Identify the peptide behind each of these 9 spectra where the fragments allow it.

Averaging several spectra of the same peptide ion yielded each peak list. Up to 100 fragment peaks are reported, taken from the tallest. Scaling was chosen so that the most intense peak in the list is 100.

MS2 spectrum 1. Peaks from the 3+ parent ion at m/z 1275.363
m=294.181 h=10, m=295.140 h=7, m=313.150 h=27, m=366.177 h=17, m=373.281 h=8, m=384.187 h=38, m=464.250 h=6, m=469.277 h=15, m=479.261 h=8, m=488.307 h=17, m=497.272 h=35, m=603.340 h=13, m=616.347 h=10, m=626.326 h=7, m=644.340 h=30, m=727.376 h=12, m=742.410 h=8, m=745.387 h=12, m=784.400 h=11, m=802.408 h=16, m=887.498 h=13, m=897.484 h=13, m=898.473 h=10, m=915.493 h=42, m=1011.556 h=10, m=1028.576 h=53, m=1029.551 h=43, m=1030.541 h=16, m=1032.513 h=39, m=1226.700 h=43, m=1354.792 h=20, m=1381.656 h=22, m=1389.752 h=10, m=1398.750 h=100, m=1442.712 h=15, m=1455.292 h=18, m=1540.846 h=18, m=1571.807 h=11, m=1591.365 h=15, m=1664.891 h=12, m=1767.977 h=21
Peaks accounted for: internal PPV 294.181; b3-H2O 295.140; b3 313.150; b4-H2O 366.177; y3 373.281; b4 384.187; a5 469.277; b5-H2O 479.261; y4 488.307; b5 497.272; y5 603.340; a6 616.347; b6-H2O 626.326; b6 644.340; b7-H2O 727.376; b7 745.387; b8-H2O 784.400; b8 802.408; a9 887.498; b9-H2O 897.484; b9-NH3 898.473; b9 915.493; b10-NH3 1011.556; b10 1028.576; y12 1226.700; y13 1354.792; y27-H2O++ 1389.752; y27++ 1398.750; y28++ 1455.292; y17 1767.977
What it could be:
#1 PQSALFTGIIPPVSTIFTADGQLDKPGTAALIDDLIK (prob. 0.90)

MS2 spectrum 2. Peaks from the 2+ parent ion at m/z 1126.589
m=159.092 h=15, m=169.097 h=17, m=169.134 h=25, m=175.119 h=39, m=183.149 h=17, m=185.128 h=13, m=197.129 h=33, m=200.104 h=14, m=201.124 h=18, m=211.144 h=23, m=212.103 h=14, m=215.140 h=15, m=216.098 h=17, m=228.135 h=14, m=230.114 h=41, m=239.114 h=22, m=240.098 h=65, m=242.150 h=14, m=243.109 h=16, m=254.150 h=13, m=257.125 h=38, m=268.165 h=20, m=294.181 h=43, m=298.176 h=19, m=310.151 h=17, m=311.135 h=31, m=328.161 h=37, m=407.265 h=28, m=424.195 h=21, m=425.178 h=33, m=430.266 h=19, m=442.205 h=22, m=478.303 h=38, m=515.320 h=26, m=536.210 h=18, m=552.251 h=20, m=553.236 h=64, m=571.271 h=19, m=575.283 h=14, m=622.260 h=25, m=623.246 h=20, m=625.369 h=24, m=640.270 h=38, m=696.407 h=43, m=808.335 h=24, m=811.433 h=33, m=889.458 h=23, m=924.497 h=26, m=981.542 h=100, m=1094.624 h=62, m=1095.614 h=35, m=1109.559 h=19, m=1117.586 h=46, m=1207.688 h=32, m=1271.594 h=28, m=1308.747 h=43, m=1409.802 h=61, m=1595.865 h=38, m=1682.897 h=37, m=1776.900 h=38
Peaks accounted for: Imm-W 159.092; internal AL 185.128; internal TL-H2O 197.129; internal QA 200.104; internal TL 215.140; internal QS 216.098; b2-H2O 239.114; b2-NH3 240.098; internal NQ 243.109; b2 257.125; y2 294.181; b3-H2O 310.151; b3-NH3 311.135; b3 328.161; y3 407.265; b4-H2O 424.195; b4-NH3 425.178; b4 442.205; y4 478.303; b5-H2O 552.251; b5-NH3 553.236; y5 625.369; b6-NH3 640.270; y6 696.407; y7 811.433; y9 981.542; y10 1094.624; y10 13C 1095.614; precursor-H2O++ 1117.586; y12 1308.747; y13 1409.802; y14 1595.865; y15 1682.897
What it could be:
#1 QQANQSWTTLLGLDAFALFK (prob. 0.99)

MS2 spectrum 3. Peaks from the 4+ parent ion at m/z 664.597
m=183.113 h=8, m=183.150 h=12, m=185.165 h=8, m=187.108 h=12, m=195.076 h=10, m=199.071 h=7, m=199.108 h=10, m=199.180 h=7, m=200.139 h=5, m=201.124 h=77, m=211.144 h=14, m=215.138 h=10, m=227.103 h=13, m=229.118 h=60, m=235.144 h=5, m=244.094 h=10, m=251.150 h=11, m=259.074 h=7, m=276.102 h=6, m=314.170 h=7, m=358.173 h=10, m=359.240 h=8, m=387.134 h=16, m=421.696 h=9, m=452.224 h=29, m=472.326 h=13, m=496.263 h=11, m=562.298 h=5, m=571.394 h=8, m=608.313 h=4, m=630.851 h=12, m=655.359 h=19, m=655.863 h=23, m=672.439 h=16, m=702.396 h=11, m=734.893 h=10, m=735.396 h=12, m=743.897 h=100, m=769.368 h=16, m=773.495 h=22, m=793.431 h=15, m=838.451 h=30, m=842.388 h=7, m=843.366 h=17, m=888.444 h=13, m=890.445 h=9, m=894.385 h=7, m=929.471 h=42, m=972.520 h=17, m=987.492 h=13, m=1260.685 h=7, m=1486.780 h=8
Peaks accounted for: b2-NH3 259.074; b2 276.102; internal GGKD 358.173; y3 359.240; b3-NH3 387.134; b8-H2O++ 421.696; y4 472.326; y13+++ 496.263; y5 571.394; y11++ 630.851; y6 672.439; y13-H2O++ 734.893; y13-NH3++ 735.396; y13++ 743.897; y7 773.495; y14++ 793.431; b8-H2O 842.388; b8-NH3 843.366; y11 1260.685; y13 1486.780
What it could be:
#1 QM[+15.9949]QVGGKDPLVPEEN[+0.9840]DKTTVIALR (prob. 0.90)

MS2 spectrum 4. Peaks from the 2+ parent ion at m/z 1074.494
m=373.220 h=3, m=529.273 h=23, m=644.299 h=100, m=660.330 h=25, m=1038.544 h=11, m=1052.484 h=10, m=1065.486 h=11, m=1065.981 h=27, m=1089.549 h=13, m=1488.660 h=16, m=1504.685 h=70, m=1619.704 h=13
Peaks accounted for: y3 373.220; b4 529.273; b5 644.299; y6 660.330; b9-H2O 1052.484; precursor-H2O++ 1065.486; precursor-NH3++ 1065.981; b13 1488.660; y14 1504.685; y15 1619.704
What it could be:
#1 REKDDPQNSTTTDTGETPR (prob. 0.60)

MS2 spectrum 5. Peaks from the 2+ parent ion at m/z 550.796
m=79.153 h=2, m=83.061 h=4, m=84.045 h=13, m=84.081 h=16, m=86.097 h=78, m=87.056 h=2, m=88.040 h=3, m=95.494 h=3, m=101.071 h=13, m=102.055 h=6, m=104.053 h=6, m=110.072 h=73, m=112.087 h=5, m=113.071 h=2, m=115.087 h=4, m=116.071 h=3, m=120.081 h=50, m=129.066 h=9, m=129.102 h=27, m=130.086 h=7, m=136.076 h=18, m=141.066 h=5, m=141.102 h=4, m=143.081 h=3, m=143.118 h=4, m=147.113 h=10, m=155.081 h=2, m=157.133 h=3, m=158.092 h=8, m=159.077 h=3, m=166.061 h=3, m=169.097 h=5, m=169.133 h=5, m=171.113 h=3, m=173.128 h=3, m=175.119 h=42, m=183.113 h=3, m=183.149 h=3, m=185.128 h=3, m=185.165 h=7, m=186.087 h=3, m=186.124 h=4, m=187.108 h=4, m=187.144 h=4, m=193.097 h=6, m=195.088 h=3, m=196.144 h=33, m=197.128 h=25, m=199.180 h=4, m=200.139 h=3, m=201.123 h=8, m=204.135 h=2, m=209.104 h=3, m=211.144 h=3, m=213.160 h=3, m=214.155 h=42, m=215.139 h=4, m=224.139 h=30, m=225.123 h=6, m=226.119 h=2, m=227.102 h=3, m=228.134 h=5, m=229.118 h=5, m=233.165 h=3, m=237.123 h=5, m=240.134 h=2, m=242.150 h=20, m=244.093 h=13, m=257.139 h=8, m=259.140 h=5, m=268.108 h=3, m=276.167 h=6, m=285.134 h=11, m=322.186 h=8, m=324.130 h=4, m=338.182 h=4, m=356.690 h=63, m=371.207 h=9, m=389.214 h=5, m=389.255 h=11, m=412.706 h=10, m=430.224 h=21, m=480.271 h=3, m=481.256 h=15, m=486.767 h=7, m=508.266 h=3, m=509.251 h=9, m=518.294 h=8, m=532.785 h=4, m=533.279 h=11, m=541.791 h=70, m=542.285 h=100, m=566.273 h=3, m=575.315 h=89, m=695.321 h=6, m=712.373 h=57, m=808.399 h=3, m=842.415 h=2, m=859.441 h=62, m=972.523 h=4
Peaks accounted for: Imm-E-H2O 84.045; Imm-L/I 86.097; a1 101.071; Imm-E 102.055; Imm-H 110.072; Imm-R-NH3 112.087; Imm-F 120.081; y1-NH3 158.092; y1 175.119; internal LT-CO 187.144; internal HG 195.088; internal LT-H2O 197.128; a2 214.155; internal LT 215.139; b2-H2O 224.139; b2-NH3 225.123; b2 242.150; internal FH-CO 257.139; y2-NH3 259.140; y2 276.167; internal FH 285.134; internal HGE 324.130; y6++ 356.690; b3-H2O 371.207; b3 389.214; y7++ 430.224; y8++ 486.767; b4-H2O 508.266; b4-NH3 509.251; y4 518.294; precursor-H2O++ 541.791; precursor-NH3++ 542.285; b5-NH3 566.273; y5 575.315; b6-NH3 695.321; y6 712.373; b7-NH3 808.399; y7-NH3 842.415; y7 859.441; y8 972.523
What it could be:
#1 QLFHGELTR (prob. 0.99)

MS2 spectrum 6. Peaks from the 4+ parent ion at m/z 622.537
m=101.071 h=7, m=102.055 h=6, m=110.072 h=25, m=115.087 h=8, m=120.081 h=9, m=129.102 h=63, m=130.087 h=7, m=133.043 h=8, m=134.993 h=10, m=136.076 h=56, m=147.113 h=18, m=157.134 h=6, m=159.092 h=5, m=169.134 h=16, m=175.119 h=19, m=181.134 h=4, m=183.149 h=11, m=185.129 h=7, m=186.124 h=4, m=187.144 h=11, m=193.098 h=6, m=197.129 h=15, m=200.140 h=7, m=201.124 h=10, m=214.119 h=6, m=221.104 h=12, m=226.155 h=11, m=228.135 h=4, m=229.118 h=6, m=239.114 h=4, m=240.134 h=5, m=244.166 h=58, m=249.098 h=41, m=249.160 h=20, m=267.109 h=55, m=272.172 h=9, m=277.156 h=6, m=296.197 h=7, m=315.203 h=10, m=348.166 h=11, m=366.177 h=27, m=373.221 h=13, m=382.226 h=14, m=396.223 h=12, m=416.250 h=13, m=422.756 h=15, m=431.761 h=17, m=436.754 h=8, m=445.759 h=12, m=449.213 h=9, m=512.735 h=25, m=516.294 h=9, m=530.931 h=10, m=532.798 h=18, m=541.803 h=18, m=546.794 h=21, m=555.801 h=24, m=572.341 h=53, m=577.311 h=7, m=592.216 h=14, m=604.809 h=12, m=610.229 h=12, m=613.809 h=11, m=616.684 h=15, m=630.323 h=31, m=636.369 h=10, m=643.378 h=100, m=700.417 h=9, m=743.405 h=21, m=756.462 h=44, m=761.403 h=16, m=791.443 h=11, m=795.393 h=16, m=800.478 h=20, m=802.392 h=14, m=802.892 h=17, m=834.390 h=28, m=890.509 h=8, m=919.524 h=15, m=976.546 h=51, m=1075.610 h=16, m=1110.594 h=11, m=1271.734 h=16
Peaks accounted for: a1 101.071; Imm-E 102.055; Imm-H 110.072; Imm-C(cam) 133.043; Imm-Y 136.076; y1 175.119; y6-H2O++ 366.177; y9-H2O++ 541.803; b5-H2O 592.216; b5 610.229; y14-CH4SO++ 802.392; y14-CH4SO++ 13C 802.892; y14++ 834.390
What it could be:
#1 QTYC[+57.0215]GPIGAEYM[+15.9949]HITSTEEKR (prob. 0.60)

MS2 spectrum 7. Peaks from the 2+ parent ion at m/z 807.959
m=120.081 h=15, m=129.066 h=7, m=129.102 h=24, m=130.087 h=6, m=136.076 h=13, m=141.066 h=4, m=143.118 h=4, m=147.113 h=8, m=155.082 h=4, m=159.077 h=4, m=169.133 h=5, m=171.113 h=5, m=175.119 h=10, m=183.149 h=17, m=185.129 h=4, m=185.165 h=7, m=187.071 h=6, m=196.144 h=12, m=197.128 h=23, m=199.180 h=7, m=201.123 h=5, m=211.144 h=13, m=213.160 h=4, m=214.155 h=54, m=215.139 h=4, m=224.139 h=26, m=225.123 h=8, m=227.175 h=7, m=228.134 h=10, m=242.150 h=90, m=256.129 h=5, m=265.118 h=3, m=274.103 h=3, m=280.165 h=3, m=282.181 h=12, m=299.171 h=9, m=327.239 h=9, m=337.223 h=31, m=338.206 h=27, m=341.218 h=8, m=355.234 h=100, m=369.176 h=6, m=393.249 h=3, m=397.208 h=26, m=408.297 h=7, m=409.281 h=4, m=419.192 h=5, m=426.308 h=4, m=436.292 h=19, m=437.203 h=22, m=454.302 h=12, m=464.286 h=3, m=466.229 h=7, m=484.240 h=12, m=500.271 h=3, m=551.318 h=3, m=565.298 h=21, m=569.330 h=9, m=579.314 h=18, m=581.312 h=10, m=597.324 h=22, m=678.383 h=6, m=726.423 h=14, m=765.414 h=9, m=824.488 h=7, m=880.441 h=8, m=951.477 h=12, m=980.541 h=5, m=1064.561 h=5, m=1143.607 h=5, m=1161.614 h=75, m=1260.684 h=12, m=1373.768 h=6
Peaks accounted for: Imm-Y 136.076; internal GT-H2O 141.066; internal PG 155.082; internal GT 159.077; internal VP-CO 169.133; internal PL-CO 183.149; internal LA 185.129; internal IV-CO 185.165; internal AD 187.071; internal VP 197.128; internal LI-CO 199.180; internal SL 201.123; internal PL 211.144; internal IV 213.160; a2 214.155; b2-H2O 224.139; b2-NH3 225.123; internal LI 227.175; b2 242.150; internal PGT 256.129; y2-H2O 265.118; internal ADS 274.103; internal PLA 282.181; a3 327.239; b3-H2O 337.223; b3-NH3 338.206; b3 355.234; internal PLAD 397.208; y4-H2O 419.192; a4 426.308; b4-H2O 436.292; y4 437.203; b4 454.302; internal PLADS 484.240; y5 565.298; y11++ 581.312; internal PLADSL 597.324; y6 678.383; y7 765.414; y8 880.441; y9 951.477; y10 1064.561; y11-H2O 1143.607; y11 1161.614; y12 1260.684; y13 1373.768
What it could be:
#1 QLIVPLADSLKPGTY (prob. 0.99)

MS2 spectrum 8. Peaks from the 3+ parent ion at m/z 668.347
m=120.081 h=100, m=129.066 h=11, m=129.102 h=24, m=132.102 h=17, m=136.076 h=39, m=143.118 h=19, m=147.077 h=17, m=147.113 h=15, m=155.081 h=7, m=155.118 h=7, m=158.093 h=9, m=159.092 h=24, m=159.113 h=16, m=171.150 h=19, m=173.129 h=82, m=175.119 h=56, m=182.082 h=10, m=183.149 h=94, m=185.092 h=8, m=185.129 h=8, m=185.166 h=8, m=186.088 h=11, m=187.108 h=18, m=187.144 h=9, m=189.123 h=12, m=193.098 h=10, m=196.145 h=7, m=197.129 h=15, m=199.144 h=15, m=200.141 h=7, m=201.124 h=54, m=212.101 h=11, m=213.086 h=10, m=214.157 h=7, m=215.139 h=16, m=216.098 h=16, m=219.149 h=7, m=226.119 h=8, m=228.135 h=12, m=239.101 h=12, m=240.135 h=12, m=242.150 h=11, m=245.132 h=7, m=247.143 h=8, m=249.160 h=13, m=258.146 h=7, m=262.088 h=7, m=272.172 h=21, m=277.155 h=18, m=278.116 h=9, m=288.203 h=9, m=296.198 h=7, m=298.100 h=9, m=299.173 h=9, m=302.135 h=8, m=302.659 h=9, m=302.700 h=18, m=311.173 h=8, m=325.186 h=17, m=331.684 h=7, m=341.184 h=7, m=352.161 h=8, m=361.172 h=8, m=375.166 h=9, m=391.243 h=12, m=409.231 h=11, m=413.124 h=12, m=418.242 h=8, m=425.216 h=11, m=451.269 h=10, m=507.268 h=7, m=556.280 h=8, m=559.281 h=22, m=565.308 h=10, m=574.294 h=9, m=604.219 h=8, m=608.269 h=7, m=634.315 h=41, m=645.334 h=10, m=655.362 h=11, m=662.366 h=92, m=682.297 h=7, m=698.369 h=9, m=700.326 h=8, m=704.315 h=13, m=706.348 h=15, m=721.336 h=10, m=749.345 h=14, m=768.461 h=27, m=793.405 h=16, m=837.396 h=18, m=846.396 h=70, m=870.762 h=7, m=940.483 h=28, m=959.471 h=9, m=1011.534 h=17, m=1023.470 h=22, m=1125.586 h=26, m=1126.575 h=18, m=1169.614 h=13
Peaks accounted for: Imm-F 120.081; y1-NH3 158.093; y1 175.119; a2 214.157; b2 242.150; internal NM[+15.9949]L 375.166; y4 418.242; b5-H2O 556.280; b5 574.294; y6 634.315; b6-NH3 704.315; b6 721.336; y7 749.345; y8 846.396; y9 959.471; y11 1169.614
What it could be:
#1 QLAFNM[+15.9949]LPLLPDSEGSVR (prob. 0.99)

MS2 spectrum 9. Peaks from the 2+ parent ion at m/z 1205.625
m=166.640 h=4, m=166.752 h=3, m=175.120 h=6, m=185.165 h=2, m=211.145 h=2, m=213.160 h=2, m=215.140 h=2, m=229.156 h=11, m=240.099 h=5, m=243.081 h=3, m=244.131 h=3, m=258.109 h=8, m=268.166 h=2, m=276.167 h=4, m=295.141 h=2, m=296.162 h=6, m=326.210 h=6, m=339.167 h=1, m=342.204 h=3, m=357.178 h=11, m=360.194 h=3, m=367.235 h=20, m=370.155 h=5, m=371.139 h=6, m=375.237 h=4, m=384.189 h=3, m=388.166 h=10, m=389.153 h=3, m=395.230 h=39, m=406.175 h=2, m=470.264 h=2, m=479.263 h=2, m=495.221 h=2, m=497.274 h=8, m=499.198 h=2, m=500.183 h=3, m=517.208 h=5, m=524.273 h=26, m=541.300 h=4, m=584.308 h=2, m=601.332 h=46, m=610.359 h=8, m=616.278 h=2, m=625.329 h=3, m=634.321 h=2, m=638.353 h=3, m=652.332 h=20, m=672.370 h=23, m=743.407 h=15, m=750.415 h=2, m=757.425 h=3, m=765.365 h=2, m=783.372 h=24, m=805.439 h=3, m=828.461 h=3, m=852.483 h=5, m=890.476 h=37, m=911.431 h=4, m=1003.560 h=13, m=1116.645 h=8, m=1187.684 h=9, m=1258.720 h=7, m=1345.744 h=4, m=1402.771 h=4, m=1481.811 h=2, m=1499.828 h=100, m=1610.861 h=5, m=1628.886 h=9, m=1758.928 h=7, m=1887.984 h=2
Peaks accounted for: y1 175.120; internal LV-CO 185.165; internal LV 213.160; internal EQ-H2O 240.099; internal EQ 258.109; a3 268.166; y2 276.167; b3 296.162; internal VEQ-H2O 339.167; internal LVE 342.204; internal VEQ 357.178; a4 367.235; internal EQM-H2O 371.139; y3 375.237; internal PGSAA 384.189; internal QMQ 388.166; internal EQM 389.153; b4 395.230; internal LVEQ 470.264; internal PGSAAL 497.274; internal EQMQ 517.208; b5 524.273; y5-NH3 584.308; y5 601.332; b6-H2O 634.321; b6 652.332; y6 672.370; y7 743.407; y15++ 750.415; b7-H2O 765.365; b7 783.372; y16-H2O++ 805.439; y8 890.476; b8 911.431; y9 1003.560; y10 1116.645; y11 1187.684; y12 1258.720; y13 1345.744; y14 1402.771; y15-H2O 1481.811; y15 1499.828; y16-NH3 1610.861; y17 1758.928
What it could be:
#1 Q[-17.0265]ALVEQMQPGSAALIFAAPEVTR (prob. 0.99)

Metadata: The sample is from Escherichia coli. Note that fragmentation was by HCD.